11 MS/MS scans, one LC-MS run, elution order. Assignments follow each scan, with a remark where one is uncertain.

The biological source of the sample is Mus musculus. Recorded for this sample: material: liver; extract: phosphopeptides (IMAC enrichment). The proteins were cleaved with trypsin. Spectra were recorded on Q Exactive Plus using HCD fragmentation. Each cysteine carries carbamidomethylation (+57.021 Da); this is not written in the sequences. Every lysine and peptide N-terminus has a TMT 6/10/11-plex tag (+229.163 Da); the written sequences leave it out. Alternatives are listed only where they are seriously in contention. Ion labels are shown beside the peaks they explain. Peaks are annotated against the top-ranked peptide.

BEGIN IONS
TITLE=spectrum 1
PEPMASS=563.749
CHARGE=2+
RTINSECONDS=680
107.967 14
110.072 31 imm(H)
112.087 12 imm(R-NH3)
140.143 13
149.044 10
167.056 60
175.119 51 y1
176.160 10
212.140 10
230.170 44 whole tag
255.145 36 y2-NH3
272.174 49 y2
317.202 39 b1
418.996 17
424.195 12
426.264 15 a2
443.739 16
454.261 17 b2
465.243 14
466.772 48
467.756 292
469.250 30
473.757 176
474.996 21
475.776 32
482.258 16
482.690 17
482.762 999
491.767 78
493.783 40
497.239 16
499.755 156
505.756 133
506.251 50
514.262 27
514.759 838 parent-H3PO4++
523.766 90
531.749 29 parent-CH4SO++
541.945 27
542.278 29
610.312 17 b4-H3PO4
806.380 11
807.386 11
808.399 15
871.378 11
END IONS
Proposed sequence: SHS[Phospho]SM[Oxidation]PR [weak]; else SHSS[Phospho]M[Oxidation]PR [weak]
These differ only in where the modification sits.
Precursor neutral mass: 1125.483 Da

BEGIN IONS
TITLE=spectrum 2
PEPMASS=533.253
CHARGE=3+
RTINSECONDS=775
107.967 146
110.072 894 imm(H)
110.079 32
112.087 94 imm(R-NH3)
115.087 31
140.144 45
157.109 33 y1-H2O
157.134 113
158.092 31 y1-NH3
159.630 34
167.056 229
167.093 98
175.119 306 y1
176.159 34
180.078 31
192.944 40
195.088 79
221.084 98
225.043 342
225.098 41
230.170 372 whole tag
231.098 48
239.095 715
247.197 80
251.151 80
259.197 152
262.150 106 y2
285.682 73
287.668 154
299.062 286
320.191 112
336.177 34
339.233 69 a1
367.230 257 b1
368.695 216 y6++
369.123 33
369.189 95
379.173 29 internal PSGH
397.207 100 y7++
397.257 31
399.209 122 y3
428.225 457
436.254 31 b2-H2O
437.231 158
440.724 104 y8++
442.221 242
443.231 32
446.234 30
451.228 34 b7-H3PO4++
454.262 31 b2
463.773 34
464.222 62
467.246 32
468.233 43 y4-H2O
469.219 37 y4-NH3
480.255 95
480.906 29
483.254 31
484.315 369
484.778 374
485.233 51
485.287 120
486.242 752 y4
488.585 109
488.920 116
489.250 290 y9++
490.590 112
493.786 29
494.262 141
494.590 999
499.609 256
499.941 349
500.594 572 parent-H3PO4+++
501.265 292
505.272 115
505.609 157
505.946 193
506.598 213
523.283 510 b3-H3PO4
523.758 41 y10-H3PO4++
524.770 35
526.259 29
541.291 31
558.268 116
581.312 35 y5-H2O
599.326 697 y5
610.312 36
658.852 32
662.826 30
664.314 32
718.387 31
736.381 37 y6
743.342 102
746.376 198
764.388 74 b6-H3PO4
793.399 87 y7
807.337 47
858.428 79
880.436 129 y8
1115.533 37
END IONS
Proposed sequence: HSS[Phospho]PSGHLSHSR [very strong]
Theoretical neutral mass: 1596.7361 Da | Precursor neutral mass: 1596.737 Da

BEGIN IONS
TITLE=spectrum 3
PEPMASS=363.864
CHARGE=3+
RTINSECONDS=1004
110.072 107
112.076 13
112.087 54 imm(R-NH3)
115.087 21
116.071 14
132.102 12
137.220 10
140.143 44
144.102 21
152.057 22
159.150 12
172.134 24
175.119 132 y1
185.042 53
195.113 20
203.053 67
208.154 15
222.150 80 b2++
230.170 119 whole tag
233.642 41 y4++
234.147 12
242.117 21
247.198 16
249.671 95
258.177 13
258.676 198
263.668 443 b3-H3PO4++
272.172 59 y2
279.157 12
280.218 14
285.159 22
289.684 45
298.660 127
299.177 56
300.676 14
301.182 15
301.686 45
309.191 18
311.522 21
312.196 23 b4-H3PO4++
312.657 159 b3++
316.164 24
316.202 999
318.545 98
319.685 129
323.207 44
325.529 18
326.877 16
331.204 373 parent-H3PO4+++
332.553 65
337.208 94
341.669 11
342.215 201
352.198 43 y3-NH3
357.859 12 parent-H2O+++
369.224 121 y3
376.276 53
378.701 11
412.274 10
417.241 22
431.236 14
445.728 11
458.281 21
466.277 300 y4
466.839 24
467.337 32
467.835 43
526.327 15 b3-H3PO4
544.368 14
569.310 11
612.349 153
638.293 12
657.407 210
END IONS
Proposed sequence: GRT[Phospho]PPPR [very strong]
Theoretical neutral mass: 1088.5695 Da | Precursor neutral mass: 1088.570 Da

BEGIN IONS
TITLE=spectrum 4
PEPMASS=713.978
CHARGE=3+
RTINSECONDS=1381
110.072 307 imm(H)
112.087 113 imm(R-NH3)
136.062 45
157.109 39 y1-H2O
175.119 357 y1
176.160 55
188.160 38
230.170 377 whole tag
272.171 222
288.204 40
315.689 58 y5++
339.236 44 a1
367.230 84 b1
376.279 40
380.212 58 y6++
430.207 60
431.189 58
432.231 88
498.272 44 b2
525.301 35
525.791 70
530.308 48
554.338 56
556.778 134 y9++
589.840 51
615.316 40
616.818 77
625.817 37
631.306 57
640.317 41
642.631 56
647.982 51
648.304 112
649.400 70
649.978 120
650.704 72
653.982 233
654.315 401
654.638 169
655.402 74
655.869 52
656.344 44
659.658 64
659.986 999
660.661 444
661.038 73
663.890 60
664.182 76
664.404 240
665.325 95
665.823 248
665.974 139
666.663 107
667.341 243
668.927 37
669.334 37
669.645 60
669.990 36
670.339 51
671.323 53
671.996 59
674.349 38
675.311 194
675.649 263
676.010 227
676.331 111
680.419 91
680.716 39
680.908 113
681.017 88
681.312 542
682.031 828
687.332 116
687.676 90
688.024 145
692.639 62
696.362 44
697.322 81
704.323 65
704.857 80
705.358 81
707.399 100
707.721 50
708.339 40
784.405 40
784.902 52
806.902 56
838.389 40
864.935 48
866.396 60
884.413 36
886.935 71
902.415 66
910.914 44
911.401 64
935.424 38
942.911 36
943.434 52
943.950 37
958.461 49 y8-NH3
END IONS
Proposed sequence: HMS[Phospho]SM[Oxidation]EHSEEGLRER [weak]; else HMSS[Phospho]M[Oxidation]EHSEEGLRER [very weak]
These differ only in where the modification sits.
Precursor neutral mass: 2138.912 Da

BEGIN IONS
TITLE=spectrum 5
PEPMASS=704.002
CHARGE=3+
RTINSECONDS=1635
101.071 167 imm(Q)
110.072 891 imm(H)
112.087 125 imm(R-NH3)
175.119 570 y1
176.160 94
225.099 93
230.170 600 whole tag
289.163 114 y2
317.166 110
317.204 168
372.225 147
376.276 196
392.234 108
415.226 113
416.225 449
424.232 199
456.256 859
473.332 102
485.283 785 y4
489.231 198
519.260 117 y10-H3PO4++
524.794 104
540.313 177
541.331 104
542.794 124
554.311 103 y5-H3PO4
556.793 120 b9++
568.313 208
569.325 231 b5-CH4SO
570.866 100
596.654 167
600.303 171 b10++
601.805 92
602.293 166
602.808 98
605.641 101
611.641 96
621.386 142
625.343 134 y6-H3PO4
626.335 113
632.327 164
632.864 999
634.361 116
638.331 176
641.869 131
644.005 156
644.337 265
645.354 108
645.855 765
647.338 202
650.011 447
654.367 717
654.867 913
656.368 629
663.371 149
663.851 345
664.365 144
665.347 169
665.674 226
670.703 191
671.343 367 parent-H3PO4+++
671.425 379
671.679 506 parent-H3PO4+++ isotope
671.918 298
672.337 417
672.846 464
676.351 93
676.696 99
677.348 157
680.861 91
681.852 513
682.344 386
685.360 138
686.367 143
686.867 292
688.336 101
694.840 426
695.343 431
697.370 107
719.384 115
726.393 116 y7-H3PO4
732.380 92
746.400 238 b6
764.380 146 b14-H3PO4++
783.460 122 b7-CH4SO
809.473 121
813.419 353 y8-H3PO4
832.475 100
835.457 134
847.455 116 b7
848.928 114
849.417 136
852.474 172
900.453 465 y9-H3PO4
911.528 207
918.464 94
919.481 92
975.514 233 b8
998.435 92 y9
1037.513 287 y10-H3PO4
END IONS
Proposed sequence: AGAGM[Oxidation]ITQHSSTAS[Phospho]PVNR [very strong]
Theoretical neutral mass: 2108.9877 Da | Precursor neutral mass: 2108.984 Da

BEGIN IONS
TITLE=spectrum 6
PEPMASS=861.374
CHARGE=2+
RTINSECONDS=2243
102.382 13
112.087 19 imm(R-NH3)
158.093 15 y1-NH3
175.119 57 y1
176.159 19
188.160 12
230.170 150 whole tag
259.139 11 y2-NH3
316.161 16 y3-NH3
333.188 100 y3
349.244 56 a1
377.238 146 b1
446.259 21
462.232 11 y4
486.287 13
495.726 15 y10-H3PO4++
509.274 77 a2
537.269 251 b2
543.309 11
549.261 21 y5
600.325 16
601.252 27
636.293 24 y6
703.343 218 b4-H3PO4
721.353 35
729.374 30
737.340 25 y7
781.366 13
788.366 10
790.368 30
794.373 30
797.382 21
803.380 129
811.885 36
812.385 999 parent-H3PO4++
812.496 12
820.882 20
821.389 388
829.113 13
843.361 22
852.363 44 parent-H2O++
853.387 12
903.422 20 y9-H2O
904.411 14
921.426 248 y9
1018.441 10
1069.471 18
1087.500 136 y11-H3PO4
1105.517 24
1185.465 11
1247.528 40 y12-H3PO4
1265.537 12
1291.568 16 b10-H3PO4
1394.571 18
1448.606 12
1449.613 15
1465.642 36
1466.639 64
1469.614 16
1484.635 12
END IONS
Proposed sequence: FCPS[Phospho]PSTSSEGTR [strong]
Theoretical neutral mass: 1720.7331 Da | Precursor neutral mass: 1720.733 Da

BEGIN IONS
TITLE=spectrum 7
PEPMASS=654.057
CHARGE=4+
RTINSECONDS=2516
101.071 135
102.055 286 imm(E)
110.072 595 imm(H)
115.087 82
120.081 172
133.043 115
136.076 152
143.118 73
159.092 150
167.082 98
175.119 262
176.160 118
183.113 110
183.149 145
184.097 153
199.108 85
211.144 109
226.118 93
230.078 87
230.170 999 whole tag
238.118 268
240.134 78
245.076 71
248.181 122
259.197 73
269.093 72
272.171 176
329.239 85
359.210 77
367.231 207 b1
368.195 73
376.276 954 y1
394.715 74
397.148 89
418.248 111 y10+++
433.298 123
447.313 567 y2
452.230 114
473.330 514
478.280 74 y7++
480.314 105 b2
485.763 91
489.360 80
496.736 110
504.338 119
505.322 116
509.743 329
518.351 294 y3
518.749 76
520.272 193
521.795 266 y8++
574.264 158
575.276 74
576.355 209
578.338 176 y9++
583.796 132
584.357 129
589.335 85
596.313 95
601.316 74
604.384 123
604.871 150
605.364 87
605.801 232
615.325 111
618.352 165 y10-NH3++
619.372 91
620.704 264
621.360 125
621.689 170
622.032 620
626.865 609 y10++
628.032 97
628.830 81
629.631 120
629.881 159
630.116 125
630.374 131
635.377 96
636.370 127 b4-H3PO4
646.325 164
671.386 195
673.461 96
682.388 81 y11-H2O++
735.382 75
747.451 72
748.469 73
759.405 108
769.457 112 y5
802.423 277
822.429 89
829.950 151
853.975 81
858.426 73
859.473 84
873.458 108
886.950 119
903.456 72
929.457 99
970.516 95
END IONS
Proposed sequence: HLSS[Phospho]TS[Phospho]DDEPLSSVNHAAK [very weak]; else HLS[Phospho]STS[Phospho]DDEPLSSVNHAAK [very weak]; else HLSST[Phospho]S[Phospho]DDEPLSSVNHAAK [very weak]; else HLS[Phospho]ST[Phospho]SDDEPLSSVNHAAK [very weak]
These differ only in where the modification sits.
Precursor neutral mass: 2612.199 Da

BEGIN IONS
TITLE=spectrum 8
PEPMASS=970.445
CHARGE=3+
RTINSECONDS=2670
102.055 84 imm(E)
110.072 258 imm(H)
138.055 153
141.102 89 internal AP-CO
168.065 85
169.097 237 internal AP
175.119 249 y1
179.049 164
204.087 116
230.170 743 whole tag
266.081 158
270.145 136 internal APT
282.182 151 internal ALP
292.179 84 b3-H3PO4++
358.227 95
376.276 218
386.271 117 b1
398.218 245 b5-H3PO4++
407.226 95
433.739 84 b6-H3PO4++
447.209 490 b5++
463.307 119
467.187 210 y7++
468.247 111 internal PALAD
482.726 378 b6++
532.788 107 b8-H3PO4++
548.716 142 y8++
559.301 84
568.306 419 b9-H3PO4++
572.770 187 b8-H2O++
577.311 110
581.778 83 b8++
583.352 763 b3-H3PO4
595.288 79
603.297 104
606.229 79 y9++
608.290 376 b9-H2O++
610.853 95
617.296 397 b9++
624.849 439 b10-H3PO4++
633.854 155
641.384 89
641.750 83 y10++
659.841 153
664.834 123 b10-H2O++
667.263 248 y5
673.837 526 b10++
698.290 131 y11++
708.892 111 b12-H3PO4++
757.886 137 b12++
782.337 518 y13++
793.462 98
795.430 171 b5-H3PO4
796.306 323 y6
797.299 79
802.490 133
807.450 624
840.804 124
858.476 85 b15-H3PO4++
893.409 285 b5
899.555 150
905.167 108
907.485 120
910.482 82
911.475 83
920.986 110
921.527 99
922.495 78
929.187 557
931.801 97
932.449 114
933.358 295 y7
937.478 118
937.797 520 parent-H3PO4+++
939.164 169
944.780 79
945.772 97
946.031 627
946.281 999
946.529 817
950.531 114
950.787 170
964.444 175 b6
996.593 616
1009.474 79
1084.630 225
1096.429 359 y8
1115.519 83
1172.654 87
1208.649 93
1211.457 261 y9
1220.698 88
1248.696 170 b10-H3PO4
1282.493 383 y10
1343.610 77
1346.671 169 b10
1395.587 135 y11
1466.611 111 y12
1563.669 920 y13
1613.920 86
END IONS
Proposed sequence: RQS[Phospho]PDAPTALPALADYHECTACR [very strong]
Theoretical neutral mass: 2908.3200 Da | Precursor neutral mass: 2908.313 Da

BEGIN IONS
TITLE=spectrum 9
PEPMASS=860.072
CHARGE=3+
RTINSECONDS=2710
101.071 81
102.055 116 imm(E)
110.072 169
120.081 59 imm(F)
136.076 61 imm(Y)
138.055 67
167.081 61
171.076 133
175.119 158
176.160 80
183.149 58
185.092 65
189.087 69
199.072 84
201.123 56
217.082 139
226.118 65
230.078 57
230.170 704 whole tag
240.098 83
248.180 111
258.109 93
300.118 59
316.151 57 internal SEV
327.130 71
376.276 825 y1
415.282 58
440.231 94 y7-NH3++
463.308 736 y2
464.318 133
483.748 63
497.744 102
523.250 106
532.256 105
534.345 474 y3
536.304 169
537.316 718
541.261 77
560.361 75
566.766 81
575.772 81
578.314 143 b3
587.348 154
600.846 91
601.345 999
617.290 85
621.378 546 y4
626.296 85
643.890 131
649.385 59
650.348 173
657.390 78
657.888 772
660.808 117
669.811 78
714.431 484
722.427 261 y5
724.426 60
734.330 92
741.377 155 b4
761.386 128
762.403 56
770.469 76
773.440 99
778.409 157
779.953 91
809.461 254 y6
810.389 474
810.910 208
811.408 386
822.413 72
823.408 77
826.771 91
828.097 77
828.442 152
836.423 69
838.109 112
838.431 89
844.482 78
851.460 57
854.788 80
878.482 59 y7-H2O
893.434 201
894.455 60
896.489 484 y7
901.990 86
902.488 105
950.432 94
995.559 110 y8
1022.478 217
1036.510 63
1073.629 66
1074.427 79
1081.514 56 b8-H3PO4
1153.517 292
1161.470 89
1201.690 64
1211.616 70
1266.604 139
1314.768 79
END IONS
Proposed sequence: SFNYS[Phospho]PSSSTSEVSSTSASK [very strong]
Theoretical neutral mass: 2577.1889 Da | Precursor neutral mass: 2577.194 Da

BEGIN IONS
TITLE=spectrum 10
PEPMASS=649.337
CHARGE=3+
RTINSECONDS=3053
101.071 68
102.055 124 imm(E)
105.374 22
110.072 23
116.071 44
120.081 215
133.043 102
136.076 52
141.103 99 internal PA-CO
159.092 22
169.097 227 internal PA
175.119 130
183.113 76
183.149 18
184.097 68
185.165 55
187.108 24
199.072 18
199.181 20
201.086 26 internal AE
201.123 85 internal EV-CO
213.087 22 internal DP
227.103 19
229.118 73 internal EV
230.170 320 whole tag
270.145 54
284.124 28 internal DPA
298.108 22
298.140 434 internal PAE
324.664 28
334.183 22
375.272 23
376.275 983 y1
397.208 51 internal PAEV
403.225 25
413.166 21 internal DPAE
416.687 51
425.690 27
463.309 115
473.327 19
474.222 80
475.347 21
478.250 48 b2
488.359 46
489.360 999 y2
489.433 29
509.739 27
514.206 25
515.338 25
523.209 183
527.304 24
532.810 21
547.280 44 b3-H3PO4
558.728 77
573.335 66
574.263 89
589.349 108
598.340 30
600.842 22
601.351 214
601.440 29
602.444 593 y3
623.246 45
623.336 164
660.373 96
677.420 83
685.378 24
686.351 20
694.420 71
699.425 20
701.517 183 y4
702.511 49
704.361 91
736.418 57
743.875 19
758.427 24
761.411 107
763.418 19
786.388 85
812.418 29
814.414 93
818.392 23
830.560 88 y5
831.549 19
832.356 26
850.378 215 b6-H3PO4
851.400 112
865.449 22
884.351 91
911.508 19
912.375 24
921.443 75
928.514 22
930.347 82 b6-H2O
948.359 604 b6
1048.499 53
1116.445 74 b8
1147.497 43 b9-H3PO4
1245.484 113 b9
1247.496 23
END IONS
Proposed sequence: TM[Oxidation]S[Phospho]TSDPAEVLIK [moderate]; else TM[Oxidation]ST[Phospho]SDPAEVLIK [very weak]; else TM[Oxidation]STS[Phospho]DPAEVLIK [very weak]; else T[Phospho]M[Oxidation]STSDPAEVLIK [very weak]
These differ only in where the modification sits.
Precursor neutral mass: 1944.989 Da

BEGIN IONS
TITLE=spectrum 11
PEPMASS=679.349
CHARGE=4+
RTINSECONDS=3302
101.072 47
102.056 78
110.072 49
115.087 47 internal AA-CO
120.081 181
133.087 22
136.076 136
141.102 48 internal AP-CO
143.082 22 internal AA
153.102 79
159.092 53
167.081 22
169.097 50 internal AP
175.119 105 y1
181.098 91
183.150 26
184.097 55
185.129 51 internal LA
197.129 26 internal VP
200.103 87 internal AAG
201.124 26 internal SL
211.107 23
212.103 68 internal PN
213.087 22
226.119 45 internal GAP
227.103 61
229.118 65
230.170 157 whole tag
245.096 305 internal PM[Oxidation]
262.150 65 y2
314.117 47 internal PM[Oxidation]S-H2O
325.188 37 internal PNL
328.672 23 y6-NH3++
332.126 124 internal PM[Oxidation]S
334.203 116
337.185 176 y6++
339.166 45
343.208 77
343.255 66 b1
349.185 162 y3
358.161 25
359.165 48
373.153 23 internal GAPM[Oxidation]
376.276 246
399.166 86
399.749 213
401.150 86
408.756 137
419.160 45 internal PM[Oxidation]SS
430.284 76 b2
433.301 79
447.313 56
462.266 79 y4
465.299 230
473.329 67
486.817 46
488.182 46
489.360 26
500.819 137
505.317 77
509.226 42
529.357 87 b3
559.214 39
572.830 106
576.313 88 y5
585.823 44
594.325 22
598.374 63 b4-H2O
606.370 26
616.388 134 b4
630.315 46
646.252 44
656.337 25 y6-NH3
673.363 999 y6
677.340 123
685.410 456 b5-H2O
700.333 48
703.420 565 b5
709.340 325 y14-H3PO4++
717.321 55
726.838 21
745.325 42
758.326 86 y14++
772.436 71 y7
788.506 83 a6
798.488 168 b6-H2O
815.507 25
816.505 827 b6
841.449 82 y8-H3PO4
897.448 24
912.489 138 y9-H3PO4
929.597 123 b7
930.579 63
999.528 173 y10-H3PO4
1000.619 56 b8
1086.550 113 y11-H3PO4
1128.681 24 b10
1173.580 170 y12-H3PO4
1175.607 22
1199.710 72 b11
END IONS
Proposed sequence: LSVSSLLAAGAPM[Oxidation]SSSAS[Phospho]VPNLSSR [very strong]
Theoretical neutral mass: 2713.3561 Da | Precursor neutral mass: 2713.367 Da